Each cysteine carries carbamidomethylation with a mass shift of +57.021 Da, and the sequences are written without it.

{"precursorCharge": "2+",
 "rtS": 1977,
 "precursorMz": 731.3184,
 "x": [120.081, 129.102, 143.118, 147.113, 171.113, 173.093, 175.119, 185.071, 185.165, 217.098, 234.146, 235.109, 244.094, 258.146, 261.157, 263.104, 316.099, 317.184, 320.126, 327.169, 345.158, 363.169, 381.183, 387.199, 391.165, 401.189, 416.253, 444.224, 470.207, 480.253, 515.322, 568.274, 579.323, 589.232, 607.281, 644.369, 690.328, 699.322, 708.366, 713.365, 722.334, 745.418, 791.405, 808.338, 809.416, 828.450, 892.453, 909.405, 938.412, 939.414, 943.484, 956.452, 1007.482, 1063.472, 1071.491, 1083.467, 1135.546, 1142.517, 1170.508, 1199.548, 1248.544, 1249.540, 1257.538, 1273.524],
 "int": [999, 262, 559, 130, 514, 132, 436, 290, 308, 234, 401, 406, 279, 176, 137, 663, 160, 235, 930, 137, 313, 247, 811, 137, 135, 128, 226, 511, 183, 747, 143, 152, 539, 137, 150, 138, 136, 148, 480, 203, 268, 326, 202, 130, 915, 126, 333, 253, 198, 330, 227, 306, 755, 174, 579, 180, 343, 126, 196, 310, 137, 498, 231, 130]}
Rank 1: FDGADM[Oxidation]TEVVM[Oxidation]SK (confidence 0.99)
Modified residues: oxidation on M6 and oxidation on M11; Formula: C60H96N14O24S2; Calculated mass: 1460.6163 Da; Precursor error: +4.0 ppm; Explained intensity: 62%; Backbone bonds with an ion: 11 of 12; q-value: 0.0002; Protein match: Thylakoid lumenal 17.4 kDa protein (KIW84_052352, A0A9D4WPU8); Location: 146-158; Residues the ladder does not order: F1-D2
Marked peaks: 147.113 [y1], 234.146 [y2], 381.183 [y3], 480.253 [y4], 579.323 [y5], 708.366 [y6], 809.416 [y7], 956.452 [y8], 1071.491 [y9], 1142.517 [y10], 1199.548 [y11], 263.104 [b2], 320.126 [b3], 391.165 [b4], 129.102 [y1-H2O], 317.184 [y3-CH4SO], 363.169 [y3-H2O], 416.253 [y4-CH4SO], 515.322 [y5-CH4SO], 644.369 [y6-CH4SO], 745.418 [y7-CH4SO], 791.405 [y7-H2O], 892.453 [y8-CH4SO], 939.414 [y8-NH3], 1007.482 [y9-CH4SO], 1135.546 [y11-CH4SO], 589.232 [b6-CH4SO], 235.109 [a2], 699.322 [p-CH4SO^2+], 244.094 [internal-DGA], 120.081 [imm F]

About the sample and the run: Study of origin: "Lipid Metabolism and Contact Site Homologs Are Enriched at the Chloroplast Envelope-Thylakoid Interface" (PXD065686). Derived from Lathyrus oleraceus. Proteins were proteolysed with trypsin. MS/MS acquired on Orbitrap Eclipse.